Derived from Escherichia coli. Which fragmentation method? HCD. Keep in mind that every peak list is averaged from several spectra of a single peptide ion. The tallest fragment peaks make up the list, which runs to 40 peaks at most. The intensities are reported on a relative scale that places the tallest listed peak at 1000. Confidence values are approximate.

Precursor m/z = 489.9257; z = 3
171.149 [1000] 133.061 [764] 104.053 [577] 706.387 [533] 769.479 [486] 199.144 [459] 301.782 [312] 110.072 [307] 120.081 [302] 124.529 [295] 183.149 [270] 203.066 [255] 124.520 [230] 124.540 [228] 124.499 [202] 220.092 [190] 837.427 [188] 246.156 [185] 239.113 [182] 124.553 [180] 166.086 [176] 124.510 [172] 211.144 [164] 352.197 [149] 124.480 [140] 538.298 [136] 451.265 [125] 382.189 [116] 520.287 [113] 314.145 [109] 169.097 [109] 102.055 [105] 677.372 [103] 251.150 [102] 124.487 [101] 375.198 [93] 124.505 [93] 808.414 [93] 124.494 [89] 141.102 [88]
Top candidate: THLVSPAMAAAAAVTG
ID confidence: high, 90%
PTMs: none
Molecular formula: C63H106N18O20S
Explained intensity: 24%
Source protein: 3-isopropylmalate dehydratase large subunit (leuC, P0A6A6)
Species: Escherichia coli
Assignments:
104.05	Imm-M
110.07	Imm-H
239.11	b(2)
352.20	b(3)
451.27	b(4)
520.29	b(5)-H2O
538.30	b(5)
706.39	b(7)
837.43	b(8)